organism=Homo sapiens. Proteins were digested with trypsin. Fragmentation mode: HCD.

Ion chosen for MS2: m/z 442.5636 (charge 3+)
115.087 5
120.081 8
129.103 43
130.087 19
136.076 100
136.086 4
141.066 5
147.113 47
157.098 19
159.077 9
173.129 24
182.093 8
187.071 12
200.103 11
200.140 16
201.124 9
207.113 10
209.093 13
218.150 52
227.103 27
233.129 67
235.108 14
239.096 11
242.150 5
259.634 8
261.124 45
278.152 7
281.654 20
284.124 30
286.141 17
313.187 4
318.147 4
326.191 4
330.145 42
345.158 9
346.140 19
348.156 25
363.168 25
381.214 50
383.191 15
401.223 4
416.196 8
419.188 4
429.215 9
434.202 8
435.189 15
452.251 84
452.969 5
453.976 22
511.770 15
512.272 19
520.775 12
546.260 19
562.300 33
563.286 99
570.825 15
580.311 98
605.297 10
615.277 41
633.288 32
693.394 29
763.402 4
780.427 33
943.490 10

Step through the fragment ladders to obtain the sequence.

Precursor m/z = 442.5636, charge = 3+, neutral mass = 1324.669 Da.

Stepping through the y ions from the C-terminus, beginning from water plus a proton (19.018):
y1 147.113: +128.095 = K
y2 218.150: +71.037 = A
y3 381.214: +163.064 = Y
y4 452.251: +71.037 = A
y5 580.311: +128.060 = Q
y6 693.394: +113.083 = L/I
y7 780.427: +87.033 = S
y8 943.490: +163.063 = Y
Delta (MH+ - last y): 382.19 = a stretch of undetermined residues

b series, N-terminal end first, starting from the mass of a proton (1.007):
b(n) 157.098: +156.091 = a gap that could be R, or G + V
b(n) 286.141: +129.043 = E
b(n) 383.191: +97.050 = P
b(n) 546.260: +163.069 = Y
b(n) 633.288: +87.028 = S

So far the sequence reads [gap 156.091]EPYSLQAYAK, with masses in place of the unread parts. L = Leu or Ile.

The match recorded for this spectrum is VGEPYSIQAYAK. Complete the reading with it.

156.091 Da is VG, whose residues add up to 156.090.
Calculated mass 1324.666 Da; observed 1324.669 Da.

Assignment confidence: firm, 99%
Peak identities: 129.103 is a2; 130.087 is y1-NH3; 136.076 is Imm-Y; 147.113 is y1; 157.098 is b2; 159.077 is internal GE-CO; 187.071 is internal GE; 200.103 is internal QA; 200.140 is y2-H2O; 201.124 is y2-NH3; 207.113 is internal AY-CO; 209.093 is internal EP-H2O; 218.150 is y2; 227.103 is internal EP; 233.129 is internal PY-CO; 235.108 is internal AY; 242.150 is internal IQ; 261.124 is internal PY; 284.124 is internal GEP; 286.141 is b3; 313.187 is internal IQA; 330.145 is internal PYS-H2O; 348.156 is internal PYS; 363.168 is internal QAY; 381.214 is y3; 383.191 is b4; 434.202 is internal QAYA; 452.251 is y4; 511.770 is y9-H2O 2+; 512.272 is y9-H2O 2+ isotope; 520.775 is y9 2+; 546.260 is b5; 563.286 is y5-NH3; 580.311 is y5; 605.297 is y11-NH3 2+; 615.277 is b6-H2O; 633.288 is b6; 693.394 is y6; 763.402 is y7-NH3; 780.427 is y7; 943.490 is y8